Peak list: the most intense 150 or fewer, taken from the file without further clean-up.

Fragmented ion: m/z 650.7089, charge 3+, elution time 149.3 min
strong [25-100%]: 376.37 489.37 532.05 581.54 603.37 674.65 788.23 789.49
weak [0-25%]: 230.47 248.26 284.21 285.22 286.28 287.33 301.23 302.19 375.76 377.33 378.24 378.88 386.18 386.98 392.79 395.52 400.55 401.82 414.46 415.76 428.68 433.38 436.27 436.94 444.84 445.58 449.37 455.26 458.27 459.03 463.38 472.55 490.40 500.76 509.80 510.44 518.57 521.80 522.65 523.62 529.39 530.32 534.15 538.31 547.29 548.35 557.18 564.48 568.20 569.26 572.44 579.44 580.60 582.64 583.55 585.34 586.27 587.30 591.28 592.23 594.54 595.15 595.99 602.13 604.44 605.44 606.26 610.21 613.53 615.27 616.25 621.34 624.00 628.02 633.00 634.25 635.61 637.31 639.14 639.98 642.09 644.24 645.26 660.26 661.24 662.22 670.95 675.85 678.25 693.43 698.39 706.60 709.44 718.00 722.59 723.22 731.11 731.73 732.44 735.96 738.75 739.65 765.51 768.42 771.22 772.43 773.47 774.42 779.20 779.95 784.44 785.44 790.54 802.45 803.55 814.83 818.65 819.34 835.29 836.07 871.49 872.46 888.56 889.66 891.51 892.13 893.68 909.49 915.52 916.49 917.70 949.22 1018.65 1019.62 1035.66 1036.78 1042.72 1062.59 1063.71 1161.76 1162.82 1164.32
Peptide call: (+229.16)-GLEDGTIFVWNLK(+229.16) (prob. 99%)
Modifications: a TMT 6/10/11-plex tag on the N-terminus and a TMT 6/10/11-plex tag on K13 | Elemental formula: C86[13C]8H146N18[15N]2O24 | Monoisotopic mass: 1949.1028 Da | Intensity explained: 71% | Bonds covered: 7 of 12 | Species: Paratrimastix pyriformis | Precursor neutral mass: 1949.105 Da | Specificity: one end was not made by the enzyme | Residues whose order the peaks leave open: G1-T6
Labelled peaks: y1 at 376.37, y1 isotope at 377.33, y4++ at 395.52, y5++ at 444.84, b7-H2O++ at 449.37, b7++ at 458.27, y2 at 489.37, y2 isotope at 490.40, y6++ at 518.57, b8++ at 532.05, b9++ at 581.54, y3 at 603.37, y3 isotope at 604.44, b10++ at 674.65, y4-NH3 at 772.43, y4-NH3 isotope at 773.47, b6-H2O at 784.44, b6-H2O isotope at 785.44, b12++ at 788.23, y4 at 789.49, y4 isotope at 790.54, b6 at 802.45, b6 isotope at 803.55, y5 at 888.56, y5 isotope at 889.66, b7 at 915.52, b7 isotope at 916.49, y6 at 1035.66, b8 at 1062.59, b9 at 1161.76, b9 isotope at 1162.82

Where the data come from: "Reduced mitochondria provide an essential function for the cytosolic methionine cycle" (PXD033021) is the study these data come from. The material is from Paratrimastix pyriformis. The sample: material: cells; tmt channels: differential centrifugation subcellular fractions (LOPIT). Protease: trypsin. MS instrument: Orbitrap Fusion | fragmentation: CID. The fragment scans are low resolution (about ±0.5 m/z).